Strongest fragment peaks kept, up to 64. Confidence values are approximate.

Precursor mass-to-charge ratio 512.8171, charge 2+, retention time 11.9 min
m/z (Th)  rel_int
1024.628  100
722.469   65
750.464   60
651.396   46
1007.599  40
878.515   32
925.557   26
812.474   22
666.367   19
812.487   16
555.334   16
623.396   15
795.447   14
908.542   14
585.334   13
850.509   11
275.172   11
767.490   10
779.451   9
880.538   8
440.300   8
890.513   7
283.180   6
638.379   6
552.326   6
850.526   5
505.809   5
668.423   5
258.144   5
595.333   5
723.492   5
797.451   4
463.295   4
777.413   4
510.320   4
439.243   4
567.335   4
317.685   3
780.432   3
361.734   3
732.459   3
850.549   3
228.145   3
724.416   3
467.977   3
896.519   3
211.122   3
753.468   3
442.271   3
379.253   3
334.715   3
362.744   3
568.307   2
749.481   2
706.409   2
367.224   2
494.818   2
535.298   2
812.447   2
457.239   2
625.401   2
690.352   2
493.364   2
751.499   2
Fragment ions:
275.17	y_2
585.33	y_5
812.47	y_7
925.56	y_8
440.30	b_4
651.40	b_6
750.46	b_7
878.52	b_8
258.14	y_2-NH3
568.31	y_5-NH3
724.42	y_6-NH3
795.45	y_7-NH3
908.54	y_8-NH3
317.69	b_6-NH3++
732.46	b_7-H2O
367.22	b_7-NH3++
623.40	a_6
722.47	a_7
850.53	a_8
1024.63	parent
439.24	int ARPN
Proposed peptide: VLARPNVQK
Est. probability: 99%
PTMs: none; Formula: C45H81N15O12; Theoretical neutral mass: 1023.6189 Da; Cleavages seen: 6 of 8

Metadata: This one is from Brucella abortus. Cells lysed with DDM buffer and sonicated; avidin blocking; MpcA-StrepTag affinity purification on MagStrep XT beads; FASP tryptic digestion; LC-MS/MS on a timsTOF Pro. Protease: trypsin. Analysis was carried out on timsTOF Pro.